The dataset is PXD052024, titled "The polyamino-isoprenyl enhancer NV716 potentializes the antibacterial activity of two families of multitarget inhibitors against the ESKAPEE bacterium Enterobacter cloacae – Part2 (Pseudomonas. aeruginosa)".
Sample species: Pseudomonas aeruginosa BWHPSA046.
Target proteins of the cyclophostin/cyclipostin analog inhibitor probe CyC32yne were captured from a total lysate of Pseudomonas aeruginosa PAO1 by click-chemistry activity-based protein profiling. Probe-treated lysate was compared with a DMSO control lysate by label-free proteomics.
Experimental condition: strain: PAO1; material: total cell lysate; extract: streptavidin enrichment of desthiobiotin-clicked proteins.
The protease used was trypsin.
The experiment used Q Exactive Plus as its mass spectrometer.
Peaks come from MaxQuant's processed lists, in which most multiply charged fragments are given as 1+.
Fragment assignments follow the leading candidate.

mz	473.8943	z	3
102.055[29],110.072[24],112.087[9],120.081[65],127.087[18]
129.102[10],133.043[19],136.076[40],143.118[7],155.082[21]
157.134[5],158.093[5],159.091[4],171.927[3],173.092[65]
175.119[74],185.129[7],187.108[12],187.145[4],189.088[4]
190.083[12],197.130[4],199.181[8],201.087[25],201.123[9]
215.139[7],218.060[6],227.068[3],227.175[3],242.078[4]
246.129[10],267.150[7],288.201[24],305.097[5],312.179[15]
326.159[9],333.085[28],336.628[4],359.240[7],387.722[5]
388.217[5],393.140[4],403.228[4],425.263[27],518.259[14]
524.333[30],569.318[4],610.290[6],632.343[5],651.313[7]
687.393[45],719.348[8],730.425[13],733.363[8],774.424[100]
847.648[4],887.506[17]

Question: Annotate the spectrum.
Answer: 102.055 -> imm E, 110.072 -> imm H, 112.087 -> imm R-NH3, 133.043 -> imm C(cam), 136.076 -> imm Y, 158.093 -> y1-NH3, 173.092 -> a2, 175.119 -> y1, 201.087 -> b2, 201.123 -> internal LS, 218.060 -> internal GC(cam), 312.179 -> y2, 333.085 -> internal DGC(cam), 387.722 -> y6++, 425.263 -> y3, 524.333 -> y4, 610.290 -> y10++, 687.393 -> y5, 774.424 -> y6, 887.506 -> y7

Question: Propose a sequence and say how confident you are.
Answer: AEDGC(cam)LSYVLHR, 99%

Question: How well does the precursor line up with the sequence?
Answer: Calculated m/z: 473.8944; error: -0.1 ppm.

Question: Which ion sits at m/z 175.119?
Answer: Assignment for m/z 175.119: y1, i.e. the last residue (R), charge 1+.

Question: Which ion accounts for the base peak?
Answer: The ion observed at m/z 774.424 is y6. It represents the last 6 residues (SYVLHR), charge 1+.

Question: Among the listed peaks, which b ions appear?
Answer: b2.